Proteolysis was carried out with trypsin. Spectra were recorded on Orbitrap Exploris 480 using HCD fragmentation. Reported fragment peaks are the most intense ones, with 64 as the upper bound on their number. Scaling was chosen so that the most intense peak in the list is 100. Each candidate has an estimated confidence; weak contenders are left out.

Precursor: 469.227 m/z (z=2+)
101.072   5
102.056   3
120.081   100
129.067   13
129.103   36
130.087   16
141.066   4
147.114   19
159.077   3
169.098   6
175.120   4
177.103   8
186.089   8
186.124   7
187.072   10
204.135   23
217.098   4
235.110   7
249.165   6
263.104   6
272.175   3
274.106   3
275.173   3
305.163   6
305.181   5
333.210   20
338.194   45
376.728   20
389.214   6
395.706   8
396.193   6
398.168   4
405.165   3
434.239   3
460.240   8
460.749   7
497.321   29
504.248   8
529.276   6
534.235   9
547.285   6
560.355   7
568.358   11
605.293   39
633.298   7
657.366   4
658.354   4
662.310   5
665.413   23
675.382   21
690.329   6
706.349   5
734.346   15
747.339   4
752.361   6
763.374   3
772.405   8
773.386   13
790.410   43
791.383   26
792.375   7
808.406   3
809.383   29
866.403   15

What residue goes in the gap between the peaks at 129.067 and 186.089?
The separation is 57.022, consistent with glycine (G) at residue mass 57.021.

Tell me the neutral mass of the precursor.
936.439 Da, calculated as (m/z − 1.00728) × 2.

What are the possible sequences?
AGGFTDNAGK (99%)

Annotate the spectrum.
147.114	y1
204.135	y2
275.173	y3
389.214	y4
504.248	y5
605.293	y6
752.361	y7
809.383	y8
866.403	y9
129.067	b2
186.089	b3
129.103	y1-H2O
130.087	y1-NH3
186.124	y2-H2O
734.346	y7-H2O
396.193	y8-H2O++
101.072	a2
120.081	F immonium
Probable co-eluting peptide: FDDRVTGK (2+, m/z 469.24): b2 263.104, y3 305.181, b4 534.235, y5 560.355, y6 675.382, y7 790.410